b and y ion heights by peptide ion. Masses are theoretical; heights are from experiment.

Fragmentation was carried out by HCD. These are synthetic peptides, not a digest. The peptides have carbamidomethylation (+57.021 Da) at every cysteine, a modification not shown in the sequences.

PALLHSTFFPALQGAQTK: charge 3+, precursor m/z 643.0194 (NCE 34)
147.113 170 y(1)
169.097 492 b(2)
248.160 161 y(2)
266.666 48 b(5)^2
282.181 230 b(3)
310.182 64 b(6)^2
360.706 161 b(7)^2
373.214 22 y(7)^2
376.219 93 y(3)
395.265 44 b(4)
434.240 117 b(8)^2
447.256 125 y(4)
457.259 454 y(9)^2
504.278 640 y(5)
507.774 85 b(9)^2
530.793 36 y(10)^2
532.324 178 b(5)
556.300 56 b(10)^2
591.819 40 b(11)^2
619.356 99 b(6)
632.336 397 y(6)
648.361 25 b(12)^2
720.404 195 b(7)
745.420 565 y(7)
816.457 519 y(8)
823.438 27 y(15)^2
867.472 418 b(8)
913.510 999 y(9)
915.499 71 y(17)^2
1014.541 597 b(9)
1060.579 74 y(10)
1182.631 145 b(11)
1295.715 35 b(12)

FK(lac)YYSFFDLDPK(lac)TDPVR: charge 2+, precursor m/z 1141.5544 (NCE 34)
175.119 279 y(1)
348.192 469 b(2)
371.240 559 y(3)
511.255 190 b(3)
884.484 999 y(7)
908.419 87 b(6)
999.511 61 y(8)
1112.595 91 y(9)
1227.622 88 y(10)
1374.690 131 y(11)
1521.758 86 y(12)
1608.790 154 y(13)
1771.854 76 y(14)
1934.917 69 y(15)

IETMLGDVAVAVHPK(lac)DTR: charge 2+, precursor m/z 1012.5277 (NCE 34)
175.119 167 y(1)
243.134 391 b(2)
276.167 867 y(2)
344.182 627 b(3)
391.194 98 y(3)
475.222 147 b(4)
588.306 72 b(5)
591.310 55 y(4)
645.328 39 b(6)
688.362 999 y(5)
690.367 69 y(12)^2
718.878 50 y(13)^2
760.355 100 b(7)
775.420 29 y(14)^2
825.421 762 y(6)
859.423 58 b(8)
891.464 30 y(16)^2
924.490 370 y(7)
925.472 174 b(17)^2
930.460 58 b(9)
995.527 847 y(8)
1094.595 559 y(9)
1100.566 42 b(11)
1165.632 977 y(10)
1264.701 391 y(11)
1336.693 57 b(13)
1379.728 223 y(12)
1436.749 855 y(13)
1549.833 235 y(14)
1680.874 35 y(15)

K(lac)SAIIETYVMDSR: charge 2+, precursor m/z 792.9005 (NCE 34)
175.119 143 y(1)
262.151 485 y(2)
288.155 228 b(2)
359.193 822 b(3)
377.178 42 y(3)
472.277 157 b(4)
508.218 91 y(4)
585.361 22 b(5)
607.287 82 y(5)
714.403 20 b(6)
770.350 140 y(6)
871.398 348 y(7)
1000.440 606 y(8)
1113.525 999 y(9)
1226.609 381 y(10)
1297.646 379 y(11)
1384.678 238 y(12)

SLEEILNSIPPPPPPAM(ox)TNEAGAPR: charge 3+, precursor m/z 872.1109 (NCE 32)
172.108 29 y(3)^2
175.119 114 y(1)
201.123 999 b(2)
272.172 159 y(2)
400.230 22 y(4)
459.209 278 b(4)
471.267 253 y(5)
600.310 73 y(6)
614.293 440 y(12)^2
662.819 790 y(13)^2
685.377 116 b(6)
711.346 903 y(14)^2
714.353 14 y(7)
759.872 410 y(15)^2
808.398 783 y(16)^2
886.452 63 b(8)
999.536 80 b(9)
1130.526 229 y(11)
1207.605 65 y(23)^2
1227.579 179 y(12)
1324.631 216 y(13)
1518.737 43 y(15)

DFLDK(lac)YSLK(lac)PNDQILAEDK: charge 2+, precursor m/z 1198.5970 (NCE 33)
147.113 113 y(1)
262.140 192 y(2)
263.103 272 b(2)
376.187 226 b(3)
391.182 72 y(3)
462.219 258 y(4)
491.214 162 b(4)
575.304 315 y(5)
688.388 109 y(6)
691.330 192 b(5)
816.446 120 y(7)
931.473 76 y(8)
941.425 81 b(7)
1045.516 88 y(9)
1125.544 135 b(18)^2
1142.569 999 y(10)
1342.685 214 y(11)
1542.801 156 y(13)

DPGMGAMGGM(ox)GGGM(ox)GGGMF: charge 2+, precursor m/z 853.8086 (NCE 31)
166.086 870 y(1)
213.087 393 b(2)
270.108 999 b(3)
297.127 643 y(2)
401.149 254 b(4)
411.170 48 y(4)
458.170 438 b(5)
468.191 139 y(5)
529.208 882 b(6)
615.227 123 y(6)
660.248 641 b(7)
672.248 38 y(7)
717.269 222 b(8)
729.269 117 y(8)
774.291 275 b(9)
786.291 97 y(9)
921.326 479 b(10)
933.326 53 y(10)
978.348 226 b(11)
1035.369 122 b(12)
1047.369 38 y(12)
1092.391 600 b(13)
1178.410 13 y(13)
1239.426 49 b(14)
1296.448 24 b(15)
1353.469 45 b(16)
1410.490 14 b(17)

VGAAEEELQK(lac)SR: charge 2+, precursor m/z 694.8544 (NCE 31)
157.097 908 b(2)
175.119 301 y(1)
228.134 999 b(3)
262.151 452 y(2)
299.171 199 b(4)
416.730 4 y(6)^2
428.214 103 b(5)
462.267 506 y(3)
481.251 19 y(7)^2
545.772 5 y(8)^2
557.257 50 b(6)
564.283 28 b(10)^2
581.291 19 y(9)^2
590.326 651 y(4)
607.799 6 b(11)^2
616.810 6 y(10)^2
645.320 21 y(11)^2
686.299 147 b(7)
703.410 528 y(5)
799.383 28 b(8)
832.452 665 y(6)
927.442 17 b(9)
961.495 769 y(7)
1090.537 738 y(8)
1127.558 14 b(10)
1161.575 376 y(9)
1214.590 6 b(11)
1232.612 92 y(10)
1289.633 164 y(11)

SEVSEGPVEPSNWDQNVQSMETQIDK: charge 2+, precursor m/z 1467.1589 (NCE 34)
147.113 297 y(1)
217.082 999 b(2)
262.140 312 y(2)
316.150 333 b(3)
375.224 374 y(3)
604.330 695 y(5)
733.373 464 y(6)
864.413 382 y(7)
951.445 592 y(8)
1079.504 525 y(9)

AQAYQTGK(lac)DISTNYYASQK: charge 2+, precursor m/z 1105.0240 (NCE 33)
136.074 282 immonium Y
147.113 80 y(1)
200.103 999 b(2)
271.140 983 b(3)
275.171 134 y(2)
362.203 385 y(3)
433.241 441 y(4)
434.203 205 b(4)
562.262 72 b(5)
596.304 430 y(5)
663.310 64 b(6)
759.367 245 y(6)
873.410 200 y(7)
974.458 194 y(8)
1035.474 42 b(9)
1061.490 627 y(9)
1174.574 253 y(10)
1289.601 328 y(11)
1489.717 50 y(12)
1546.738 308 y(13)
1647.786 273 y(14)

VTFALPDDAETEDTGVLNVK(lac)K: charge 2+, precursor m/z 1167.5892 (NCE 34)
147.113 212 y(1)
201.123 447 b(2)
347.229 999 y(2)
348.192 589 b(3)
419.229 958 b(4)
446.297 455 y(3)
560.340 532 y(4)
673.424 492 y(5)
772.493 153 y(6)
829.514 334 y(7)
930.562 501 y(8)
1045.589 256 y(9)
1174.631 236 y(10)
1275.679 326 y(11)
1404.722 153 y(12)
1475.759 140 y(13)
1802.865 564 y(16)

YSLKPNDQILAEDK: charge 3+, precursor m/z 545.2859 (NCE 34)
147.113 451 y(1)
196.095 21 y(3)^2
251.103 207 b(2)
262.140 530 y(2)
288.155 27 y(5)^2
352.192 39 b(6)^2
391.182 172 y(3)
409.706 91 b(7)^2
462.219 722 y(4)
473.735 48 b(8)^2
492.282 78 b(4)
571.788 228 y(10)^2
575.304 999 y(5)
635.836 237 y(11)^2
688.388 323 y(6)
692.378 27 y(12)^2
703.377 140 b(6)
735.894 101 y(13)^2
816.446 124 y(7)
818.404 142 b(7)
931.473 67 y(8)
946.463 282 b(8)
1045.516 85 y(9)
1059.547 42 b(9)
1142.569 765 y(10)